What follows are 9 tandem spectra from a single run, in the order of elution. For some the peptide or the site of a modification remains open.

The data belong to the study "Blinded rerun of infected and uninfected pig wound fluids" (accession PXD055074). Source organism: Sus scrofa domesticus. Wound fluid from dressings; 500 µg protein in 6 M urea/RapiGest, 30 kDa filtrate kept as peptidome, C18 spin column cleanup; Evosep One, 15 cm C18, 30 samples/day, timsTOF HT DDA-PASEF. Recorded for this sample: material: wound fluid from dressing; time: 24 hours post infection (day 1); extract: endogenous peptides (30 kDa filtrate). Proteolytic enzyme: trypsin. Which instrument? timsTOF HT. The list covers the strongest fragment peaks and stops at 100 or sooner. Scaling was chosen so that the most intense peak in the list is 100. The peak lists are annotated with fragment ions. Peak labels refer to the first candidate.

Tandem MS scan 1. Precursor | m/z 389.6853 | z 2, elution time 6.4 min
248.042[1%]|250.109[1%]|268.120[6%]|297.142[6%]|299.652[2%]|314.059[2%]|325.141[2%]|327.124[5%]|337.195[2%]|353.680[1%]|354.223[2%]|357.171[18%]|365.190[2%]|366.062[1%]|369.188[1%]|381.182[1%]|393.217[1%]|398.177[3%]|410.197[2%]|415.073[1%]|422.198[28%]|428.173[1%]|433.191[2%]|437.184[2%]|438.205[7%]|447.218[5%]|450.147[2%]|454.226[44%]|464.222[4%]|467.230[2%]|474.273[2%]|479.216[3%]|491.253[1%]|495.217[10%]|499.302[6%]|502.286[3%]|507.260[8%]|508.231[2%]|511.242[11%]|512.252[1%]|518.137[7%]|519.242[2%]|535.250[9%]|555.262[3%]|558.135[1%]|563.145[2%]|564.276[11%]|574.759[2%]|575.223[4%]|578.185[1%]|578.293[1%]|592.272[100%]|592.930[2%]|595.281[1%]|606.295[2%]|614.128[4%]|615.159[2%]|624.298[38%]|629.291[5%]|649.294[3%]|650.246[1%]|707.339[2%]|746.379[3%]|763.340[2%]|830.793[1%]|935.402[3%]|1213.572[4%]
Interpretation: no peptide assigned
Measured neutral mass: 777.356 Da

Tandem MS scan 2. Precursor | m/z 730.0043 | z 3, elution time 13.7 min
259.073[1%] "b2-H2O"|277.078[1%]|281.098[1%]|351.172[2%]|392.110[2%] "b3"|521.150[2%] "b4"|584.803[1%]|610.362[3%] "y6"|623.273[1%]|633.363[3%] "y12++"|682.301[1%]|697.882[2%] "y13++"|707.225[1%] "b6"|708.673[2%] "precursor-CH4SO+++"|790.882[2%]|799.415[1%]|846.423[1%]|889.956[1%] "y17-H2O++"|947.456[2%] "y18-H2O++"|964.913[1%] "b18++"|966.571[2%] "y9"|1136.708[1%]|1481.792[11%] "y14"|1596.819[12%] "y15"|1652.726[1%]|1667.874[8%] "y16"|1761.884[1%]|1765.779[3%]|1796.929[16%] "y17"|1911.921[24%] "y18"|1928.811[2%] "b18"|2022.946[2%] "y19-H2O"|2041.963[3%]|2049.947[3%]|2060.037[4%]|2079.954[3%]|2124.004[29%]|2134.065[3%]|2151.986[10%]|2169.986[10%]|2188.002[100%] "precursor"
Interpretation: M[Oxidation]EDEADSEEGLDLKGGHVIK - very strong, 99%
Cleavages seen: 10 of 19 | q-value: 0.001 | Measured neutral mass: 2186.991 Da

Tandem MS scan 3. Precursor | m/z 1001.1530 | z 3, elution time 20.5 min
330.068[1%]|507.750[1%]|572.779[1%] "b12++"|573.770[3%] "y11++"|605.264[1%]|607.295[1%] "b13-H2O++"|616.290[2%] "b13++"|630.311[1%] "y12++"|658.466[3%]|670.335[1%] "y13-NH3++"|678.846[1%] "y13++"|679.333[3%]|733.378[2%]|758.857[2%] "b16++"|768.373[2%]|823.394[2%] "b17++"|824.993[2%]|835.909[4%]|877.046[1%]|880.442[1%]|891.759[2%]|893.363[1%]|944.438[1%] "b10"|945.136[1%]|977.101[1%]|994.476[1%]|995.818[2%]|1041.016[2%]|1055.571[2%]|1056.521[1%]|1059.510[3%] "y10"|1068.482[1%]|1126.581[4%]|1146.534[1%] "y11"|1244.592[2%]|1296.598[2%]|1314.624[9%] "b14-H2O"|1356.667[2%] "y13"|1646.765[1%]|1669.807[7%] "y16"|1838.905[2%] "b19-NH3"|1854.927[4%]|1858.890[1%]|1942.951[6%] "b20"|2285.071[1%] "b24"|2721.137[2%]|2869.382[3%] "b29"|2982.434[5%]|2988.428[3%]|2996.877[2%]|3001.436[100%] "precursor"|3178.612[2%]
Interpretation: RGSVDTGPSSSLSTPSEPLSPASSLGEERN - strong, 90%
Cleavages seen: 11 of 29 | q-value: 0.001 | Measured neutral mass: 3000.437 Da

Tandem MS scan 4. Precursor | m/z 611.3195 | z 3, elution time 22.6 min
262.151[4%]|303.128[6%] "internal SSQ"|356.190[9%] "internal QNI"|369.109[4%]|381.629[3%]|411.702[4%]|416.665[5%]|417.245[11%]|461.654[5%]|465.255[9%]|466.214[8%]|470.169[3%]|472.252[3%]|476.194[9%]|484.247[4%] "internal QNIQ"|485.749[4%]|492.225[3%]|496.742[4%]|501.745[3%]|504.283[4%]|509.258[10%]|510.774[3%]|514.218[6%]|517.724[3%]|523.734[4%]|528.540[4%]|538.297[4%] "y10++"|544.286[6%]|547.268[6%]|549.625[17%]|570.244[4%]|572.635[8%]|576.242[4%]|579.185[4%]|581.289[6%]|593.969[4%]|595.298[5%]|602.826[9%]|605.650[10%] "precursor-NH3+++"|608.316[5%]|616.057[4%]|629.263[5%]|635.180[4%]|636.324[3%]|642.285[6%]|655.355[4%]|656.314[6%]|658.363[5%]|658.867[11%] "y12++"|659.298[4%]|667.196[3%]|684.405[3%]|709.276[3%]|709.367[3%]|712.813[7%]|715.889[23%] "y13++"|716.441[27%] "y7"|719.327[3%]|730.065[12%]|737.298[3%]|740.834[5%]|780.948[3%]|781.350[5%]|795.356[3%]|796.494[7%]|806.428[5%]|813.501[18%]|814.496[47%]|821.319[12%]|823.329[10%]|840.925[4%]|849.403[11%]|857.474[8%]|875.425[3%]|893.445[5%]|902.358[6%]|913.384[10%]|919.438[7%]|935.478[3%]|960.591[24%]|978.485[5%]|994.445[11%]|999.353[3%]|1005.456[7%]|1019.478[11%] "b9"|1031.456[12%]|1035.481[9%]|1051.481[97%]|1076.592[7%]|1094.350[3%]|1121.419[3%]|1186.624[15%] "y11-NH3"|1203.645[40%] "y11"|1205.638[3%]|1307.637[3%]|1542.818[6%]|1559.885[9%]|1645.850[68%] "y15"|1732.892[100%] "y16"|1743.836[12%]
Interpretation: VSSQNIQDFPSVLRGGK - strong, 90%
Cleavages seen: 8 of 16 | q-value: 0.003 | Measured neutral mass: 1830.937 Da

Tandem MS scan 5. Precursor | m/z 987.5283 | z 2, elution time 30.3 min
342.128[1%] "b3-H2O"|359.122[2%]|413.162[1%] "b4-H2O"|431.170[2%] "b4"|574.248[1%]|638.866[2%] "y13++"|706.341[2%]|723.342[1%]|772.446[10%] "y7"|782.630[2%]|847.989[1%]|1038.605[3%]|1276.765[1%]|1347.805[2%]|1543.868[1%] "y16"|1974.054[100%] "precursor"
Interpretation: [Acetyl]-SETAPVAPAAPAPAEKTPVK - weak, 60%
Measured neutral mass: 1973.042 Da

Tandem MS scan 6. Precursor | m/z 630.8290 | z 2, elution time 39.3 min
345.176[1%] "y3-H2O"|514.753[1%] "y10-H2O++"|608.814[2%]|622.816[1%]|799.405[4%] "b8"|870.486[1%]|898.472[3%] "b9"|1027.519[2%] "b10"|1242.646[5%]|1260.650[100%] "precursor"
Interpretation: TINREGGAVESK - strong, 90%
Cleavages seen: 3 of 11 | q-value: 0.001 | Measured neutral mass: 1259.643 Da

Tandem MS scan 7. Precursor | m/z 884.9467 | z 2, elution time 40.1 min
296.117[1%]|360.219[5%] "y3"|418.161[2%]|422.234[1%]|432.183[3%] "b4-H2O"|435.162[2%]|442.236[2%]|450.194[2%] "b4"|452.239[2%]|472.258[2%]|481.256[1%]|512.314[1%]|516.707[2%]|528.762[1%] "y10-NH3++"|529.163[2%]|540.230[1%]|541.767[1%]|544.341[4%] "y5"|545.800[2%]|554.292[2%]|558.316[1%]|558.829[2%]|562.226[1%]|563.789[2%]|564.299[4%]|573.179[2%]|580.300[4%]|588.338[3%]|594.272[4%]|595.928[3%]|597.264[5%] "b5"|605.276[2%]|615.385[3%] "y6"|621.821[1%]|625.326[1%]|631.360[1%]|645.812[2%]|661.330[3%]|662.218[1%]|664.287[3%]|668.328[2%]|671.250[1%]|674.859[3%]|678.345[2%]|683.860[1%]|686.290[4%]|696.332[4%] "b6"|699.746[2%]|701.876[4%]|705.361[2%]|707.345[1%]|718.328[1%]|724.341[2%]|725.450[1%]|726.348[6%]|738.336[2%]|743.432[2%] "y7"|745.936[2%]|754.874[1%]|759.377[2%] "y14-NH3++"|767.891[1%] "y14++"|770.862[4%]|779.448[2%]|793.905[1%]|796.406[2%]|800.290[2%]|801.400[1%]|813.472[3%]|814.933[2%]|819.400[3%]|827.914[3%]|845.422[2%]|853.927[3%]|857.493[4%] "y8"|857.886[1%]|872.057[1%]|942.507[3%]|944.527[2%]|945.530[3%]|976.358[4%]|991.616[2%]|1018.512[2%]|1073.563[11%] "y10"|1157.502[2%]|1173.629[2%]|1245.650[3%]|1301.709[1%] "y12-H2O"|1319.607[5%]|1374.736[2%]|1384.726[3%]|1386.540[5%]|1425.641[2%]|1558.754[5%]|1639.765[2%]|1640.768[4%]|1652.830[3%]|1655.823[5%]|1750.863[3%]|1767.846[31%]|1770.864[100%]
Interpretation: SFSQFVSENQAALKVN - strong, 90%
Cleavages seen: 9 of 15 | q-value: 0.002 | Measured neutral mass: 1767.879 Da

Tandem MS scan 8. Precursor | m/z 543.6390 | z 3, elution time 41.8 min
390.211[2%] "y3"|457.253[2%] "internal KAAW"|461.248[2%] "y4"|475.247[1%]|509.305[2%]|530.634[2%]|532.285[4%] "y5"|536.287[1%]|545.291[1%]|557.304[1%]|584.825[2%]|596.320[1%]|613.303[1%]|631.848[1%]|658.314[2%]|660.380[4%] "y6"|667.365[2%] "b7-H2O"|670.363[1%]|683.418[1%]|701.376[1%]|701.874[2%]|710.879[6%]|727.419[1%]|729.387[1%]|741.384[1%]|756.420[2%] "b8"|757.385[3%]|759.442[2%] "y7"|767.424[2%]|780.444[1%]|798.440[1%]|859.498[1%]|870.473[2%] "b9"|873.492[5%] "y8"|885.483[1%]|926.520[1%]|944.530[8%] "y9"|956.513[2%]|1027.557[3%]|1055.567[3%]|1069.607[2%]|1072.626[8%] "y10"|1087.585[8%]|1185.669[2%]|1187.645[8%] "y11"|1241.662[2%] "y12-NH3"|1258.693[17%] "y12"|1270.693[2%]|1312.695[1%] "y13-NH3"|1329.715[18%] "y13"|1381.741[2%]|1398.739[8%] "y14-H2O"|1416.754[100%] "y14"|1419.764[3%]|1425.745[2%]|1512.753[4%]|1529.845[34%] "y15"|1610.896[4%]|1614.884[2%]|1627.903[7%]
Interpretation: VLSAADKANVKAAWGK - very strong, 99%
Cleavages seen: 13 of 15 | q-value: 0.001 | Measured neutral mass: 1627.895 Da

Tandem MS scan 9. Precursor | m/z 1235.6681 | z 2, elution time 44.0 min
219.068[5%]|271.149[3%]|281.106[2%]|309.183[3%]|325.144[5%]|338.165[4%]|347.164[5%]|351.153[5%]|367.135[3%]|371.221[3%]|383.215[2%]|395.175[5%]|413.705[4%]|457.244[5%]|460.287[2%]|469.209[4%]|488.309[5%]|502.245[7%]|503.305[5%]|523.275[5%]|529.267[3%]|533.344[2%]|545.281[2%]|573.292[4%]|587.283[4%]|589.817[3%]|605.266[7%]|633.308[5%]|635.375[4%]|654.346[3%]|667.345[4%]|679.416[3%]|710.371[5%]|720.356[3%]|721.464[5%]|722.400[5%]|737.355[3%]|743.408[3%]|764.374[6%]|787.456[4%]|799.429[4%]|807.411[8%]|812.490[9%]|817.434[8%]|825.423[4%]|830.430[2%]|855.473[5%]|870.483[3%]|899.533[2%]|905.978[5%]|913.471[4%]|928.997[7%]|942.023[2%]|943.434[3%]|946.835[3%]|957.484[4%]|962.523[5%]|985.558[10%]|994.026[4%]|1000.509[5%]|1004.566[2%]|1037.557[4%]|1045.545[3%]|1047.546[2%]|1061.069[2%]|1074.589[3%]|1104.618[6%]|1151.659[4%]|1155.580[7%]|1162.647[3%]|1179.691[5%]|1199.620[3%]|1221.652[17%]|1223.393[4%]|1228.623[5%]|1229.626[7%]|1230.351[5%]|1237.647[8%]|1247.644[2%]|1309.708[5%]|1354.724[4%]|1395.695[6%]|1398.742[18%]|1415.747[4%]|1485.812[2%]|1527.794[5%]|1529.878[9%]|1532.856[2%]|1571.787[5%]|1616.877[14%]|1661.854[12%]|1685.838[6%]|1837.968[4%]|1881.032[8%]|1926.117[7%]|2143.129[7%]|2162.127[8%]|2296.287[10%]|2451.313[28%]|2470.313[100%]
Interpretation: no peptide assigned
Measured neutral mass: 2469.322 Da